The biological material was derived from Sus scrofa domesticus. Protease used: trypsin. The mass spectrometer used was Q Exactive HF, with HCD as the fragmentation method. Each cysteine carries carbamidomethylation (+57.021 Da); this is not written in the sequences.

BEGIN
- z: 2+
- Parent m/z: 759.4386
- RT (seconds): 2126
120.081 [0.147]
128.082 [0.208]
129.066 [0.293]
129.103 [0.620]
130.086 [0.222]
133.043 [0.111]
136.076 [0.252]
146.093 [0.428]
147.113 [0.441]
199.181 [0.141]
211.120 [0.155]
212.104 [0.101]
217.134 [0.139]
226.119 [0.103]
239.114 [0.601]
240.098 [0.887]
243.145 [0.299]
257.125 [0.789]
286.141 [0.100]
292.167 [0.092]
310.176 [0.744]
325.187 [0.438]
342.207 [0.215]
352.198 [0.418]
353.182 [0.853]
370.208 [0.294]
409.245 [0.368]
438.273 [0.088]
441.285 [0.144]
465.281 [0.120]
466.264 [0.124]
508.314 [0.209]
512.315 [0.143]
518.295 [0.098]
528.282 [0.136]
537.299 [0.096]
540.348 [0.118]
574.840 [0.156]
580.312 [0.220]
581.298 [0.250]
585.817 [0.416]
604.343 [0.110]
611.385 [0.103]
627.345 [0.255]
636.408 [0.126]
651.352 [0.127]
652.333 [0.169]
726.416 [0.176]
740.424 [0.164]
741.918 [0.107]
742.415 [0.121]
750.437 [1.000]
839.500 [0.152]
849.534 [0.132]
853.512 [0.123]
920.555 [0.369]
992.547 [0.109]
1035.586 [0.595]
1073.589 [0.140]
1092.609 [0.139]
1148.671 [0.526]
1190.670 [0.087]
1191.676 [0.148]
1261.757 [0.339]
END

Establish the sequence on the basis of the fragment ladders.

The precursor has m/z 759.4386 and charge 2+, which gives a neutral mass of 1516.863 Da.

y ions read from the C-terminal end; the starting point is water plus a proton (19.018):
y1 147.113: +128.095 = K
y2 310.176: +163.063 = Y
y3 409.245: +99.069 = V
y4 508.314: +99.069 = V
y5 636.408: +128.094 = K
y(n) 920.555: +284.147 = a gap that may be F + H, or Q + R (this step gives no order)
y(n) 1035.586: +115.031 = D
y(n) 1148.671: +113.085 = L/I
y(n) 1261.757: +113.086 = L/I
MH+ - last y ion: 256.11 = perhaps Q + Q

Series: b; read from: N-terminus; start: a proton (1.007):
b2 257.125: +256.118 = perhaps Q + Q
b3 370.208: +113.083 = L/I

These singly charged ions give only part of the sequence: <gap 256.118>LLD<gap 284.147>KVVYK. Mass does not tell L from I, so L stands for either.

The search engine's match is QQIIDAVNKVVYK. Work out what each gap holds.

256.118: QQ, 256.117 by calculation
284.147: AVN, 284.148 by calculation
Whole peptide: calculated 1516.861 Da, measured 1516.863.

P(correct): 99%
What each peak is:
129.103	y1-18
130.086	y1-17
136.076	Y immonium
147.113	y1
239.114	b2-18
240.098	b2-17
243.145	int NK
257.125	b2
286.141	int DAV
292.167	y2-18
310.176	y2
352.198	b3-18
353.182	b3-17
370.208	b3
409.245	y3
441.285	int VNKV
465.281	b4-18
466.264	b4-17
508.314	y4
518.295	y9^2
574.840	y10^2
580.312	b5-18
581.298	b5-17
636.408	y5
651.352	b6-18
652.333	b6-17
920.555	y8
992.547	b9-18
1035.586	y9
1092.609	b10-17
1148.671	y10
1191.676	b11-17
1261.757	y11